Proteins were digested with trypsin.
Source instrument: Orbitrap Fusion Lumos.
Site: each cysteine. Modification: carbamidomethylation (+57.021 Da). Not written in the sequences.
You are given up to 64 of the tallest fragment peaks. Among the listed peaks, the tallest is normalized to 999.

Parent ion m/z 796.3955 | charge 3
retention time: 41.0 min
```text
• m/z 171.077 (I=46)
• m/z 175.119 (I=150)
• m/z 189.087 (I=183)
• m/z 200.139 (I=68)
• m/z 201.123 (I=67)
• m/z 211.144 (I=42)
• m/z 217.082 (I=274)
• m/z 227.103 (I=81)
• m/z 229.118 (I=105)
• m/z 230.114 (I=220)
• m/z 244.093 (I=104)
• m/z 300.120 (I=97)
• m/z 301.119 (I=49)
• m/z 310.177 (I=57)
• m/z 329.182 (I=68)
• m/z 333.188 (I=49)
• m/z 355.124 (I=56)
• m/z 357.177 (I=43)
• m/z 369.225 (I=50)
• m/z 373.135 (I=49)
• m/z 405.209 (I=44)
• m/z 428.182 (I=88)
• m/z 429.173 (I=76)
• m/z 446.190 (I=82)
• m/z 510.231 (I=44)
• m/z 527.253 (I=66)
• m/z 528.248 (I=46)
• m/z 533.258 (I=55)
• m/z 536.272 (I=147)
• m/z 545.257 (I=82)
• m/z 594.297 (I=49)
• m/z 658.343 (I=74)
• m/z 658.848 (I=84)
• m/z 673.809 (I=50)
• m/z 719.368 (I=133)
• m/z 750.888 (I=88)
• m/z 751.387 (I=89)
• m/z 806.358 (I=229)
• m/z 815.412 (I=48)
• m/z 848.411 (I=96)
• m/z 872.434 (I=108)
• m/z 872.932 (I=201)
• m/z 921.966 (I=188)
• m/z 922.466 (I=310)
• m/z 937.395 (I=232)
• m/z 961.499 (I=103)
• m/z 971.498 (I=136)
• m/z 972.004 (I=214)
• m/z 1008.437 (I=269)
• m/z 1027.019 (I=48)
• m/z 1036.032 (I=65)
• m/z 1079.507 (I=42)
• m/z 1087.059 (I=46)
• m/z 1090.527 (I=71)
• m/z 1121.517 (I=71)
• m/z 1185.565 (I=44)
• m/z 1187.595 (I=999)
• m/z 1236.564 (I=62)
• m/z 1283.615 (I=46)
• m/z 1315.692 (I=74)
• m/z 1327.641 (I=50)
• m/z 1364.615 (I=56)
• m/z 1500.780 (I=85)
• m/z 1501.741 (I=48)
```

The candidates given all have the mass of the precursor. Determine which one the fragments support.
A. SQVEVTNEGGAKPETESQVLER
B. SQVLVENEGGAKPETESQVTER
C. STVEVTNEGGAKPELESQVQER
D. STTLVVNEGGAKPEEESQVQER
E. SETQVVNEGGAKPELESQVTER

Selected: E, SETQVVNEGGAKPELESQVTER.

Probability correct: 0.99
Fragment annotation:
ion	m/z
y1	175.119
a2	189.087
internal AK	200.139
internal VT	201.123
b2	217.082
internal PE	227.103
internal TQ	230.114
internal NE	244.093
b3-H2O	300.120
internal TQV	329.182
y3	405.209
b4-H2O	428.182
b4	446.190
b5-H2O	527.253
b5	545.257
y10++	594.297
y11++	658.343
y11++ isotope	658.848
y6	719.368
y14++	750.888
y14++ isotope	751.387
y15++	815.412
y7	848.411
y16++	872.434
y16++ isotope	872.932
y17++	921.966
y17++ isotope	922.466
y8	961.499
y18++	971.498
y18++ isotope	972.004
y19-NH3++	1027.019
y9	1090.527
y10	1187.595
y11	1315.692
y14	1500.780